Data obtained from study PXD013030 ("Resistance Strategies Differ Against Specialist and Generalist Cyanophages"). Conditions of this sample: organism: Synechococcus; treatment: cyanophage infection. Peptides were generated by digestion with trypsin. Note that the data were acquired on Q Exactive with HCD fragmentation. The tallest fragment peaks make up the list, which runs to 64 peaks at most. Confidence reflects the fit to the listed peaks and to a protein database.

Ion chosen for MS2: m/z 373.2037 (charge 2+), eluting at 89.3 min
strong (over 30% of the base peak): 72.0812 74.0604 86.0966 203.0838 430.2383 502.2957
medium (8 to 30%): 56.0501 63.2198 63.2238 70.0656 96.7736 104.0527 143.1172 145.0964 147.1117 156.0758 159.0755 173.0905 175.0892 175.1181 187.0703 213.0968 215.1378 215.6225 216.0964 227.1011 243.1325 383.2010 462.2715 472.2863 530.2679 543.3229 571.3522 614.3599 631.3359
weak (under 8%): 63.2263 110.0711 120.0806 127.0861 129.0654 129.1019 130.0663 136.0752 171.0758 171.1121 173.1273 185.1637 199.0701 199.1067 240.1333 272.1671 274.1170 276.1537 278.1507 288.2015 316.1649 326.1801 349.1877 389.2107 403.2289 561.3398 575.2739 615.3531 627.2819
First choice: MALPSAR
Posterior probability: 80%
Observed mass: 744.393 Da
Ions assigned: 70.0656 -> imm(P), 86.0966 -> imm(L/I), 104.0527 -> imm(M), 175.0892 -> a2, 175.1181 -> y1, 203.0838 -> b2, 215.6225 -> y4 2+, 272.1671 -> y5 2+, 316.1649 -> b3, 430.2383 -> y4, 543.3229 -> y5, 614.3599 -> y6